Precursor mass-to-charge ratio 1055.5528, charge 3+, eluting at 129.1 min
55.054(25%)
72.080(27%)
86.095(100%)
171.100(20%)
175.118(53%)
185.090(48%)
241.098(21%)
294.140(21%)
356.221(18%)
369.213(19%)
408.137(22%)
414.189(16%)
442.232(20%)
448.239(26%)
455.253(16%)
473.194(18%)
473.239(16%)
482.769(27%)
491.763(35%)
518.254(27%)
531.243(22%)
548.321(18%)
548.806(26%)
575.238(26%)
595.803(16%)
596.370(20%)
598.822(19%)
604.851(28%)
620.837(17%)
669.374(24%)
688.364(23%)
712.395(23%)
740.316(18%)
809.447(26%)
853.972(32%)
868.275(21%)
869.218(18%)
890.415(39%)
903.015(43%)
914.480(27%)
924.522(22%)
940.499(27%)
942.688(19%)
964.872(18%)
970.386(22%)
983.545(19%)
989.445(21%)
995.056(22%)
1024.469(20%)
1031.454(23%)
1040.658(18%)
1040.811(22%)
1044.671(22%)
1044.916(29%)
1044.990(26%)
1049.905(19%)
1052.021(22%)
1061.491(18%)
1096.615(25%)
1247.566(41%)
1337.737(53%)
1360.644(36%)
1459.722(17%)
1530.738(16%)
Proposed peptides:
1. KQNEVLQAAILEPSIAVLDEIDSGLDIDR | 90%
Calculated monoisotopic mass: 3163.6612 Da | Matched intensity: 46% | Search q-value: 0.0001 | From protein: ABC transporter ATP-binding protein (abc31A, I3R2T9) | Order not shown by the fragments: K1-L6, Q7-A9, P13-I15, D19-I21, D22-S23, G24-L25, D26-D28
Matched peaks:
y1 +R: 175.12
y4 +DID: 518.25
y6 +GL: 688.36
y8 +DS: 890.42
y11 +DEI: 1247.57
y12 +L: 1360.64
y13 +V: 1459.72
y14 +A: 1530.74
y17^2+ +PSI: 914.48
b6: 712.40
b9^2+ +QAA: 491.76
b10^2+ +I: 548.32
b11^2+ +L: 604.85
b12 +E: 1337.74
b12^2+: 669.37
b17^2+: 903.02
b9-H2O^2+: 482.77
b15-NH3^2+: 809.45
int PS: 185.09
int PSIA: 369.21
imm. V: 72.08
imm. L/I: 86.10

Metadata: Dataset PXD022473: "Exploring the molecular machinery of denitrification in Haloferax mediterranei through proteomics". The sample was sourced from Haloferax mediterranei ATCC 33500. Conditions of this sample: strain: R-4 (ATCC 33500); material: membrane fraction (detergent micelles); genotype: wild type; treatment: anaerobic with 50 mM nitrate (denitrifying); time: 6 days anaerobic incubation; medium: 20% salt water with 0.5% yeast extract; extract: Triton X-100 solubilised membrane proteins; method: reversed-phase peptide LC, positive ESI QTOF, Auto MS/MS. enzyme=trypsin. The method of fragmentation was CID.